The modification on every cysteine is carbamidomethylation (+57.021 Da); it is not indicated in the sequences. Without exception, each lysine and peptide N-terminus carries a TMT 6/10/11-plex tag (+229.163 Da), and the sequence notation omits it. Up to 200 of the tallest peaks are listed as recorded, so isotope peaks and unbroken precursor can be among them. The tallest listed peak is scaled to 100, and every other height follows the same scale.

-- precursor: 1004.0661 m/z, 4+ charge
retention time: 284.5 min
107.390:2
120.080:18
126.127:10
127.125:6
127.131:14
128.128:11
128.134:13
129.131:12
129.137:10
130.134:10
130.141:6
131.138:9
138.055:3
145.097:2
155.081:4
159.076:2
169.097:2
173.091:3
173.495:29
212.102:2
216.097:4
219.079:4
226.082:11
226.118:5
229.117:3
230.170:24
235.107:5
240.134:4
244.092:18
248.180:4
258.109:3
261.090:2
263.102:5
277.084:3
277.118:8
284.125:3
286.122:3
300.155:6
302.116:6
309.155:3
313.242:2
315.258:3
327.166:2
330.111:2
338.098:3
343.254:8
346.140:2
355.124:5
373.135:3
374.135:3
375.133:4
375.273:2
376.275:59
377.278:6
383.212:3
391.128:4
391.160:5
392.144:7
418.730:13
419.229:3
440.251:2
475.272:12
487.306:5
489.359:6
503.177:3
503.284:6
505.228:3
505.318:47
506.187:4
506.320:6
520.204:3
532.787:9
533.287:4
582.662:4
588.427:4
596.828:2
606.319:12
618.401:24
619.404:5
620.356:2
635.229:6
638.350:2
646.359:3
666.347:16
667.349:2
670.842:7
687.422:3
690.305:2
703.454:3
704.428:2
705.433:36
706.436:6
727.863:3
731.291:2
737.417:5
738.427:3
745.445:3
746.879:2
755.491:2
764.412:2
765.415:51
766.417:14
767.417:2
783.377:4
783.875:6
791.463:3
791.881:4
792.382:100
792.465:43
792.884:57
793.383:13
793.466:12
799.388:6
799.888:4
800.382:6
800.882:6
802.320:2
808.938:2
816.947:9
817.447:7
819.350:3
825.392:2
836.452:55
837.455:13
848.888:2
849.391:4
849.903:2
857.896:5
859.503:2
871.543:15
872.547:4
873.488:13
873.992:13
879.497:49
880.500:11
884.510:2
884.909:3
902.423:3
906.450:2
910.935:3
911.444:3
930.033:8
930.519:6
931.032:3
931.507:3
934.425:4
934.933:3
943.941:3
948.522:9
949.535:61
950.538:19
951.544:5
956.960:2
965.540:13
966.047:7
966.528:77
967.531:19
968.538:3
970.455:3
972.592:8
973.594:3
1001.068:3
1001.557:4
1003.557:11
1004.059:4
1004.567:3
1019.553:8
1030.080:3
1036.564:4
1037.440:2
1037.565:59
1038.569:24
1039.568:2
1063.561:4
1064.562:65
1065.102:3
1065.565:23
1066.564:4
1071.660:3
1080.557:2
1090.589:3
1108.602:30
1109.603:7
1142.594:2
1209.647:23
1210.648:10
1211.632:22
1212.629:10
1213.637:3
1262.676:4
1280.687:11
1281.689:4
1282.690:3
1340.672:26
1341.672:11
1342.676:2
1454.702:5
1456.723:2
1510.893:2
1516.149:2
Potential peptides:
- LLLADENGHVGGLNLLAAGAM[Oxidation]AGVPAASLVTPADVIK (90%)
Theoretical neutral mass: 4012.2437 Da
Mass error: -2.1 ppm
Taxon: Sus scrofa
Residues whose order the peaks leave open: L2-D5, E6-H9, G11-N14, G19-A20, M21-V24, P25-L29, P32-A33
Fragment ions:
- 376.275: y1
- 230.170: cleaved tag
- 871.543: y6
- 127.131: reporter
- 873.992: b15^2+i
- 128.134: reporter
- 873.488: b15^2
- 129.131: reporter
- 128.128: reporter
- 130.134: reporter
- 126.127: reporter
- 129.137: reporter
- 131.138: reporter
- 816.947: b14^2
- 930.033: b16^2
- 343.254: b1
- 972.592: y7
- 817.447: b14^2+i
- 127.125: reporter
- 130.141: reporter
- 489.359: y2
- 377.278: y1+i
- 872.547: y6+i
- 588.427: y3
- 1071.660: y8
- 703.454: y4
- 1001.068: b18^2
- 646.359: b10^2
- 315.258: a1
- 973.594: y7+i
- 1065.102: b20^2
- 1510.893: y13
- 596.828: b9^2
- 755.491: b5

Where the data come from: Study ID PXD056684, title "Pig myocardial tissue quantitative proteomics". Organism: Sus scrofa domesticus. Enzyme: trypsin. The peptide ions were fragmented by HCD; the mass spectrometer was Orbitrap Fusion.